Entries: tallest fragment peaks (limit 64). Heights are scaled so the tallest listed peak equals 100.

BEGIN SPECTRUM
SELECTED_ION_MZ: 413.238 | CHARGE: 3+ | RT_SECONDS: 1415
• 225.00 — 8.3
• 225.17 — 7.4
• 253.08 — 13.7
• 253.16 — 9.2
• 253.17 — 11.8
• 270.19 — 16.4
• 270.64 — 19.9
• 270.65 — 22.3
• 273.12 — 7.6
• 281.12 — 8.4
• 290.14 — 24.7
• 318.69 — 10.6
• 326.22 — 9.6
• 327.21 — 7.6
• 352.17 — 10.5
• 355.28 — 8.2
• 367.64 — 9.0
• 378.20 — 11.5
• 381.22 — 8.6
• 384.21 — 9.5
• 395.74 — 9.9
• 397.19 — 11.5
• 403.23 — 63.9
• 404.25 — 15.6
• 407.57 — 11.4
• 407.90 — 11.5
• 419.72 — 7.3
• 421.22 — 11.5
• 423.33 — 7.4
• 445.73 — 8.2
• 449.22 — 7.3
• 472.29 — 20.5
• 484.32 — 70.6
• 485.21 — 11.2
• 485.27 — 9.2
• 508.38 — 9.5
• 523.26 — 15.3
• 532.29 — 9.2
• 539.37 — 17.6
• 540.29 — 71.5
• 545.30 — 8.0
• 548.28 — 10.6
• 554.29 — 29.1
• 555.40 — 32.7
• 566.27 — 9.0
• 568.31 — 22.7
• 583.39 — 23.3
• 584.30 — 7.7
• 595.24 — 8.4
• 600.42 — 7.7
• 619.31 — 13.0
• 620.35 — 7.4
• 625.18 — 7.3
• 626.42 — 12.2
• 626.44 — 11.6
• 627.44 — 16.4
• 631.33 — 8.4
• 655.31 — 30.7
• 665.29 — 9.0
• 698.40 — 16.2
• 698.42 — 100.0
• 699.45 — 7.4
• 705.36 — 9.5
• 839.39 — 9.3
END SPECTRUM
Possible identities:
1. IRLTVDHLDR, 99%
Formula: C53H92N18O16; Calculated monoisotopic mass: 1236.6939 Da; Backbone bonds with an ion: 6 of 9; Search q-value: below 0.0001; Source protein: TonB-dependent outer membrane channel HutA (hutA, A0A0H3CA06); Protein positions: 270-279; Precursor neutral mass: 1236.692 Da; Order not shown by the fragments: I1-R2, L3-T4, D9-R10
Peak assignments:
* 270.19 = b2
* 270.65 = y4++
* 273.12 = y2-NH3
* 290.14 = y2
* 355.28 = a3
* 403.23 = y3
* 407.57 = prec-NH3+++
* 407.90 = prec-NH3+++ 13C
* 484.32 = b4
* 523.26 = y4-NH3
* 540.29 = y4
* 554.29 = y9-NH3++
* 555.40 = a5
* 583.39 = b5
* 655.31 = y5
* 698.42 = b6

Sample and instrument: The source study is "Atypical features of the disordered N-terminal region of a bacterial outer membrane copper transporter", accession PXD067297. The sample was sourced from Caulobacter vibrioides NA1000. Sample details: strain: NA1000; medium: PYE. The digesting enzyme was trypsin. Measurements were performed with timsTOF Pro as the instrument.